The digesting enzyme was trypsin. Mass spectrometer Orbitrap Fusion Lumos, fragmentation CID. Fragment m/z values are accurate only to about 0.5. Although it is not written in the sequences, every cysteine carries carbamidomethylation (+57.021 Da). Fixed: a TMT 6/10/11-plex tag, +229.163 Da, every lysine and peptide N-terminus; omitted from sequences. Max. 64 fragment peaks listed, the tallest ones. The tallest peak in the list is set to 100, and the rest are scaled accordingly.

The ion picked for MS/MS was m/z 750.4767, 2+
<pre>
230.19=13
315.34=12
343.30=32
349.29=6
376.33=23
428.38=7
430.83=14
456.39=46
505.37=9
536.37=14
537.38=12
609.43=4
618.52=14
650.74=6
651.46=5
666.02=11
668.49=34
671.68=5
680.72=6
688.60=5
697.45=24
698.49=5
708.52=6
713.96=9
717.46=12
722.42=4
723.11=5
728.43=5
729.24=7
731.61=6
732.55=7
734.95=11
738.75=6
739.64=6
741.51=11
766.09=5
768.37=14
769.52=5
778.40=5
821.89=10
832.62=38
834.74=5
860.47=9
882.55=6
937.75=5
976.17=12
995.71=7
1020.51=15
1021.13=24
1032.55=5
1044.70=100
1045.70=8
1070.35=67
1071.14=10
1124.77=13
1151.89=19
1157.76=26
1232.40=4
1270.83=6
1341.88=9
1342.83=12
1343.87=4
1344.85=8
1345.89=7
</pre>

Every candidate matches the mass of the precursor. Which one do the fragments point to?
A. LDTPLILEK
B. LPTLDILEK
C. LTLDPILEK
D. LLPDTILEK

Candidate D, LLPDTILEK. b and y ions matched in the spectrum: 10 for A, 10 for B, 10 for C and 14 for D.

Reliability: 99%
Assigned peaks: 376.33 [y1], 505.37 [y2], 618.52 [y3], 731.61 [y4], 832.62 [y5], 1044.70 [y7], 1157.76 [y8], 343.30 [b1], 456.39 [b2], 668.49 [b4], 769.52 [b5], 882.55 [b6], 995.71 [b7], 1124.77 [b8], 651.46 [b4-NH3], 315.34 [a1], 428.38 [a2], 1045.70 [y7 13C]